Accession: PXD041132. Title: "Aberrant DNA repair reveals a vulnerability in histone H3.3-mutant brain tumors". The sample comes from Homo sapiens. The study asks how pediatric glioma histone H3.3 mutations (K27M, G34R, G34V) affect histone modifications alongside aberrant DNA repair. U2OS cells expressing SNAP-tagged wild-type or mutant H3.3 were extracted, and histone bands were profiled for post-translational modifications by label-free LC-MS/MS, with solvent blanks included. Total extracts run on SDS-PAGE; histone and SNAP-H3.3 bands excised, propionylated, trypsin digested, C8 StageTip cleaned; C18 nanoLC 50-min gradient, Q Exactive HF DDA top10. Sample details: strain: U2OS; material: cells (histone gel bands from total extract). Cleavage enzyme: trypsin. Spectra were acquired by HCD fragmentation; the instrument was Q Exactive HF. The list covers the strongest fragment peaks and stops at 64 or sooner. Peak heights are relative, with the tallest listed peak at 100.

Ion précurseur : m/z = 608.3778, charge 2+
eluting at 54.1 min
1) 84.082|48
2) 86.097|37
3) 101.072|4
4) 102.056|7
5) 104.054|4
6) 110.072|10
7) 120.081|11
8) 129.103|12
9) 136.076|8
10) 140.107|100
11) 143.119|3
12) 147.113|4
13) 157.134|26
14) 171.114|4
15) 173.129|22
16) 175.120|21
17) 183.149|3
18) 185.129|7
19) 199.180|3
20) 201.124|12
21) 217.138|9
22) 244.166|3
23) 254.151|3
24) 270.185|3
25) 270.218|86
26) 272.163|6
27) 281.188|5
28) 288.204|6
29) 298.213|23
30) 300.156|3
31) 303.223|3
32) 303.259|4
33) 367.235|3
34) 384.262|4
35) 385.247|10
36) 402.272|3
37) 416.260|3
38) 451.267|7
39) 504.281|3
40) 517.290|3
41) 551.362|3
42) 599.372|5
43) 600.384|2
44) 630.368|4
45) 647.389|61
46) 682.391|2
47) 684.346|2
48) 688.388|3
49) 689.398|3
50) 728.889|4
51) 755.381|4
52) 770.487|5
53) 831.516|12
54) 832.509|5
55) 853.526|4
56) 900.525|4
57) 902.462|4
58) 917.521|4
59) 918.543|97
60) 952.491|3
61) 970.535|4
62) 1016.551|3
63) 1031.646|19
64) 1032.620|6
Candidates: {"K[Propionyl]LSK[Propionyl]PVYLR": "90%"}
Chemical formula: C58H98N14O14
Monoisotopic mass: 1214.7387 Da
Precursor mass error: +1.9 ppm
Explained intensity: 59%
Cleavages seen: 6 of 8
Source protein: LYR motif-containing protein 1 (LYRM1, O43325)
Order not fixed by the main ion series: K1-L2, P5-V6
Identified fragments: Imm-L/I 86.097, Imm-Y 136.076, a1 157.134, internal LS-CO 173.129, y1 175.120, internal LS 201.124, internal SK[Propionyl]-CO 244.166, internal SK[Propionyl]-H2O 254.151, a2 270.218, internal SK[Propionyl] 272.163, b2-NH3 281.188, y2 288.204, b2 298.213, b3-H2O 367.235, b3 385.247, y6²⁺ 416.260, y3 451.267, b4-H2O 551.362, p-H2O²⁺ 599.372, y5-NH3 630.368, y5 647.389, y6 831.516, y7-H2O 900.525, y7 918.543